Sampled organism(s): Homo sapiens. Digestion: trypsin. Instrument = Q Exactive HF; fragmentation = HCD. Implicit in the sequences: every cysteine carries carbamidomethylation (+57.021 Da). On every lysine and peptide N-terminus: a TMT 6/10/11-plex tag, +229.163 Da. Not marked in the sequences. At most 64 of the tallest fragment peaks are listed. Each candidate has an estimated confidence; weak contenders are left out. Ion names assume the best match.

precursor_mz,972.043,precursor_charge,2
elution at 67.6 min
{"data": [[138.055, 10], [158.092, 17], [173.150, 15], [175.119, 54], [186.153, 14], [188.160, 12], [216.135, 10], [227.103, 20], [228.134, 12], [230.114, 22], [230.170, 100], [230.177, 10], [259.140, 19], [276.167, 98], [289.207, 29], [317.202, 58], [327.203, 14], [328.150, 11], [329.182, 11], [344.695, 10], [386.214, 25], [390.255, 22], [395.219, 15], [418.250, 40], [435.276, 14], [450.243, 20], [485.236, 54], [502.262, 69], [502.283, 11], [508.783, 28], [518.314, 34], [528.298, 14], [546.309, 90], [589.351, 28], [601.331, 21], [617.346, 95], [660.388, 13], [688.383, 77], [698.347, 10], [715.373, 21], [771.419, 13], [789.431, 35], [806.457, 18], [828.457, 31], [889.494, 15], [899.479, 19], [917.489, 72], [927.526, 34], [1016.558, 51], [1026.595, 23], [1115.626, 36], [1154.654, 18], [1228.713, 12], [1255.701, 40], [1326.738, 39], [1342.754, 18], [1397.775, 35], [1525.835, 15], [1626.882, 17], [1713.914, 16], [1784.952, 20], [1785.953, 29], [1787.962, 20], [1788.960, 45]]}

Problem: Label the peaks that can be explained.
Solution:
| m/z | ion |
|---|---|
| 158.092 | y1-NH3 |
| 175.119 | y1 |
| 227.103 | internal PE |
| 228.134 | internal QV |
| 230.114 | internal TQ |
| 230.170 | cleaved tag |
| 259.140 | y2-NH3 |
| 276.167 | y2 |
| 289.207 | a1 |
| 317.202 | b1 |
| 327.203 | internal QVV |
| 328.150 | internal PET |
| 329.182 | internal TQV |
| 390.255 | a2 |
| 418.250 | b2 |
| 485.236 | y4-NH3 |
| 502.262 | y4 |
| 518.314 | a3 |
| 528.298 | b3-H2O |
| 546.309 | b3 |
| 589.351 | a4 |
| 601.331 | y5 |
| 617.346 | b4 |
| 660.388 | a5 |
| 688.383 | b5 |
| 698.347 | y6-NH3 |
| 715.373 | y6 |
| 771.419 | b6-H2O |
| 789.431 | b6 |
| 828.457 | y7 |
| 889.494 | a7 |
| 899.479 | b7-H2O |
| 917.489 | b7 |
| 927.526 | y8 |
| 1016.558 | b8 |
| 1026.595 | y9 |
| 1115.626 | b9 |
| 1154.654 | y10 |
| 1228.713 | b10 |
| 1255.701 | y11 |
| 1326.738 | y12 |
| 1342.754 | b11 |
| 1397.775 | y13 |
| 1525.835 | y14 |
| 1626.882 | y15 |

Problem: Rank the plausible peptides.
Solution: STQAATQVVLNVPETR
How sure: 0.99

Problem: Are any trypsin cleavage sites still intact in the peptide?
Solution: None present.

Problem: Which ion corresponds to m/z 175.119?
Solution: Ion y1 is the peak at m/z 175.119: the last residue (R), charge 1+.

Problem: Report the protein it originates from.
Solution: Mitochondrial-processing peptidase subunit beta (PMPCB, O75439), residues 44 to 59.

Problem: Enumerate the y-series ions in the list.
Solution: y1, y2, y4, y5, y6, y7, y8, y9, y10, y11, y12, y13, y14 and y15.